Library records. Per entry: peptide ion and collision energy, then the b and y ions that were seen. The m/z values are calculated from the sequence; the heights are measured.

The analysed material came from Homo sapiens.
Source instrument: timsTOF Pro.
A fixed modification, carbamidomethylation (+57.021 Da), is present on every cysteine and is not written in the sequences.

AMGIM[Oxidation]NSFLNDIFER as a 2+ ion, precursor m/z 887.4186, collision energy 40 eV
793.3839 ... 100 [y6]
373.1904 ... 63 [b4]
679.3409 ... 62 [y5]
451.2299 ... 37 [y3]
906.4680 ... 36 [y7]
564.3140 ... 35 [y4]
304.1616 ... 32 [y2]
1210.5231 ... 19 [b11]
1401.6467 ... 19 [y11]
1053.5364 ... 15 [y8]

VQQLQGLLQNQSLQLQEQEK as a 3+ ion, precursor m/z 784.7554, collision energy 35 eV
902.4578 ... 100 [y7]
736.8706 ... 87 [y12(2+)]
774.3992 ... 77 [y6]
228.1343 ... 70 [b2]
767.4410 ... 64 [b7]
880.5251 ... 63 [b8]
793.4127 ... 61 [y13(2+)]
533.2566 ... 59 [y4]
942.4947 ... 57 [y16(2+)]
878.4654 ... 51 [y15(2+)]
999.0367 ... 51 [y17(2+)]
1344.6754 ... 49 [y11]
1008.5837 ... 49 [b9]
469.2769 ... 46 [b4]
661.3151 ... 43 [y5]
356.1928 ... 42 [b3]
1015.5419 ... 38 [y8]
1102.5739 ... 37 [y9]
597.3355 ... 36 [b5]
654.3569 ... 35 [b6]
1250.6852 ... 14 [b11]
1122.6266 ... 11 [b10]

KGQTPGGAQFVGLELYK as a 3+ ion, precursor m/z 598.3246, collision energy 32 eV
415.2299 ... 100 [b4]
552.3028 ... 92 [y4]
968.5452 ... 81 [y8]
697.3628 ... 66 [b8]
821.4767 ... 65 [y7]
626.3256 ... 60 [b7]
722.4083 ... 56 [y6]
665.3868 ... 55 [y5]
825.4213 ... 50 [b9]
972.4897 ... 48 [b10]

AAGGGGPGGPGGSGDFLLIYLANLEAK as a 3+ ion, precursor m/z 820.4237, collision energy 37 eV
1130.5841 ... 100 [y24(2+)]
736.3373 ... 58 [b11]
1034.5880 ... 55 [y9]
574.3195 ... 53 [y5]
645.3566 ... 41 [y6]
1199.5076 ... 37 [b16]
921.5040 ... 27 [y8]
1147.6721 ... 23 [y10]
1425.6758 ... 23 [b18]
1052.4392 ... 14 [b15]

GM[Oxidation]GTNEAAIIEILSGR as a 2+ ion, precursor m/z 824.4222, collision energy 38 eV
787.4672 ... 100 [y7]
545.3406 ... 51 [y5]
674.3832 ... 49 [y6]
971.5884 ... 47 [y9]
432.2565 ... 34 [y4]
748.2930 ... 32 [b8]
606.2188 ... 32 [b6]
1042.6255 ... 31 [y10]
677.2559 ... 27 [b7]
974.4612 ... 26 [b10]
477.1762 ... 25 [b5]
1329.6719 ... 25 [b13]
319.1725 ... 23 [y3]
1443.7802 ... 21 [y14]
900.5513 ... 21 [y8]
1285.7111 ... 19 [y12]
1386.7587 ... 16 [y13]
861.3771 ... 16 [b9]
1171.6681 ... 12 [y11]

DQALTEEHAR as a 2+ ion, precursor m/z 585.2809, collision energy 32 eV
742.3478 ... 100 [y6]
926.4690 ... 94 [y8]
855.4319 ... 53 [y7]
641.3002 ... 44 [y5]
315.1299 ... 34 [b3]
512.2576 ... 29 [y4]
244.0928 ... 28 [b2]
924.4058 ... 24 [b8]
787.3469 ... 15 [b7]

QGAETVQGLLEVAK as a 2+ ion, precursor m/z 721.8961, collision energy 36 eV
729.4505 ... 100 [y7]
857.5091 ... 86 [y8]
956.5775 ... 47 [y9]
1057.6252 ... 35 [y10]
446.2609 ... 30 [y4]
317.2183 ... 25 [y3]
714.3417 ... 25 [b7]
487.2147 ... 21 [b5]
386.1670 ... 20 [b4]
586.2831 ... 13 [b6]
218.1499 ... 13 [y2]
771.3632 ... 11 [b8]
884.4472 ... 10 [b9]
1257.7050 ... 9 [y12]
1186.6677 ... 8 [y11]
1296.6794 ... 8 [b13]
559.3450 ... 8 [y5]
1225.6423 ... 7 [b12]
672.4291 ... 7 [y6]
1126.5739 ... 7 [b11]
1314.7263 ... 7 [y13]
997.5313 ... 6 [b10]
257.1244 ... 6 [b3]